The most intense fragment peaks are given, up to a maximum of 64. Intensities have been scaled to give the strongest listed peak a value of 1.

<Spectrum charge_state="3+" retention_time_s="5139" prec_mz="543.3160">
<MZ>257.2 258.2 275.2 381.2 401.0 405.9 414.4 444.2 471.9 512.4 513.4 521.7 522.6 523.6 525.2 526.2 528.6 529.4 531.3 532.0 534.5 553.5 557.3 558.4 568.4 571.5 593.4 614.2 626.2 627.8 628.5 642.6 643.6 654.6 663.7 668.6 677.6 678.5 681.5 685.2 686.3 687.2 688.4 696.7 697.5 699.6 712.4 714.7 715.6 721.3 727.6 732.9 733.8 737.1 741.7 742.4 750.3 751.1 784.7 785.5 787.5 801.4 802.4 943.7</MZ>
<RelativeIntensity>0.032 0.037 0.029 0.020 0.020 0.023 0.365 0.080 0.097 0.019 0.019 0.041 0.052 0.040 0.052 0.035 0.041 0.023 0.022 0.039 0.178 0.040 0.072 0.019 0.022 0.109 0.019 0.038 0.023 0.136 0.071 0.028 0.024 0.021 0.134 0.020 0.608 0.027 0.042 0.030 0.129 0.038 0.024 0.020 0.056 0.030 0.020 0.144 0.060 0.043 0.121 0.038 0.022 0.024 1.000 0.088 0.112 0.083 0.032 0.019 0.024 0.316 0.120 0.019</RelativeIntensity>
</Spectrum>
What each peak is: 275.2: y2, 714.7: y6, 414.4: y7^2, 471.9: y8^2, 444.2: b4, 557.3: b5, 686.3: b6, 801.4: b7, 571.5: b10^2, 627.8: b11^2, 677.6: b12^2, 741.7: b13^2, 257.2: y2-H2O, 727.6: y13-H2O^2, 558.4: b5 isotope, 687.2: b6 isotope, 715.6: y6 isotope, 802.4: b7 isotope
Likeliest peptide: RGVMIEDIARIVQK
Probability: 0.99
Close rivals: none in contention
Modifications: none
Error: +1.4 ppm
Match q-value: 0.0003
Protein match: Uncharacterized protein YpjQ (ypjQ, P54173)
Organism: Bacillus subtilis
Precursor neutral mass: 1626.926 Da
Order not fixed by the main ion series: R1-M4, A9-R10

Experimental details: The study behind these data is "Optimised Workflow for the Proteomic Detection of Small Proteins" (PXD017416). Sample: Bacillus subtilis subsp. subtilis str. 168. Recorded for this sample: strain: 168 trp+; material: cells; extract: Lys-C digest; method: LTQ Orbitrap Elite, CID. Fragmentation: CID. Fragment tolerance: 0.5 m/z.